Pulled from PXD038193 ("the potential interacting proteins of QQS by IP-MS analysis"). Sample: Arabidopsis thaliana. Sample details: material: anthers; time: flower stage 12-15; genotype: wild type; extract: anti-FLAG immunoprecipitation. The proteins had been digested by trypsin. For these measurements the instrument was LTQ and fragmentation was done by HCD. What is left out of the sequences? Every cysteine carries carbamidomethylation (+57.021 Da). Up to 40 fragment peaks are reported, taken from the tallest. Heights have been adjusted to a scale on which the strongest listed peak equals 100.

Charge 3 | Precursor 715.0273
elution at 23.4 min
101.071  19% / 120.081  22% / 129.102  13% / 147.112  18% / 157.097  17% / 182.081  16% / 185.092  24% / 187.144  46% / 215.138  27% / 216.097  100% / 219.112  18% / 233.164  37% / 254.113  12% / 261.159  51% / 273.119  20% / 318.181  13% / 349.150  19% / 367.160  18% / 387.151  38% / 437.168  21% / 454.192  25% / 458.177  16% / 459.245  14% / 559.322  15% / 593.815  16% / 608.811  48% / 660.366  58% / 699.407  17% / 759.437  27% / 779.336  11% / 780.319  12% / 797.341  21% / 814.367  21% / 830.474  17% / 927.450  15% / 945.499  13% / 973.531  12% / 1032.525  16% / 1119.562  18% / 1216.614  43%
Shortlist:
1. TIENNGGQIPSSDAVTNAQVK	99%
Modifications: none | Chemical formula: C88H147N27O35 | Calculated mass: 2142.0553 Da | Error: +2.2 ppm | Explained intensity: 62% | Order taken from the database: T1-I2, E3-Q8, N17-V20
Ions assigned:
101.071  19% (immonium Q) / 120.081  22% (unknown) / 129.102  13% (y1-18) / 147.112  18% (y1) / 157.097  17% (int PS-28) / 182.081  16% (unknown) / 185.092  24% (int PS) / 187.144  46% (a2) / 215.138  27% (b2) / 216.097  100% (int TN) / 219.112  18% (unknown) / 233.164  37% (unknown) / 254.113  12% (unknown) / 261.159  51% (unknown) / 273.119  20% (unknown) / 318.181  13% (unknown) / 349.150  19% (unknown) / 367.160  18% (unknown) / 387.151  38% (int PSSD) / 437.168  21% (unknown) / 454.192  25% (unknown) / 458.177  16% (unknown) / 459.245  14% (unknown) / 559.322  15% (y5) / 593.815  16% (unknown) / 608.811  48% (y12(2+)) / 660.366  58% (y6) / 699.407  17% (unknown) / 759.437  27% (y7) / 779.336  11% (unknown) / 780.319  12% (unknown) / 797.341  21% (b8-17) / 814.367  21% (b8) / 830.474  17% (y8) / 927.450  15% (b9) / 945.499  13% (y9) / 973.531  12% (unknown) / 1032.525  16% (y10) / 1119.562  18% (y11) / 1216.614  43% (y12)